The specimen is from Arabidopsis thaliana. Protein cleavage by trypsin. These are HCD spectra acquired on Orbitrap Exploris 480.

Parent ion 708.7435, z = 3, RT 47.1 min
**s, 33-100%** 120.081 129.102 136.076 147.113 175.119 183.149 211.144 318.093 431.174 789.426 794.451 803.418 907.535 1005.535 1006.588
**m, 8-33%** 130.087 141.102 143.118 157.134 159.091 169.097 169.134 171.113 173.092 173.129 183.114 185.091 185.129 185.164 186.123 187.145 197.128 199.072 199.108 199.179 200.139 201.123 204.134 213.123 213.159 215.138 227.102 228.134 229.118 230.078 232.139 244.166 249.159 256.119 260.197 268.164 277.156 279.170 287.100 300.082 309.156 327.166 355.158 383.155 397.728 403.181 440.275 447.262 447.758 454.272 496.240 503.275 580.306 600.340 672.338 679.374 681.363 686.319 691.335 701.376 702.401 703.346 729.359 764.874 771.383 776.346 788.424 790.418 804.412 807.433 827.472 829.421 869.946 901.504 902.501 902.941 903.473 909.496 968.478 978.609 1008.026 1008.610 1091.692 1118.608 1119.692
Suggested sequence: LPLRNEAIVIPTQVNYVGK
Probability correct: 99%
Also possible: nothing close
Formula: C97H162N26O27
Calculated monoisotopic mass: 2123.2103 Da
Explained intensity: 38%
Backbone bonds with an ion: 10 of 18
Observed mass: 2123.209 Da
Order taken from the database: L1-P2, L3-A7, P11-T12, N15-V17
Peak assignments: 147.113 -> y1, 204.134 -> y2, 580.306 -> y5, 679.374 -> y6, 807.433 -> y7, 1005.535 -> y9, 503.275 -> y9^2, 1118.608 -> y10, 211.144 -> b2, 794.451 -> b7, 397.728 -> b7^2, 907.535 -> b8, 454.272 -> b8^2, 1119.692 -> b10, 129.102 -> y1-18, 130.087 -> y1-17, 186.123 -> y2-18, 790.418 -> y7-17, 600.340 -> y11-18^2, 902.501 -> b16-18^2, 183.149 -> a2, 1091.692 -> a10, 309.156 -> PTQ-18 internal, 327.166 -> PTQ internal, 681.363 -> PLRNEA internal, 136.076 -> immonium Y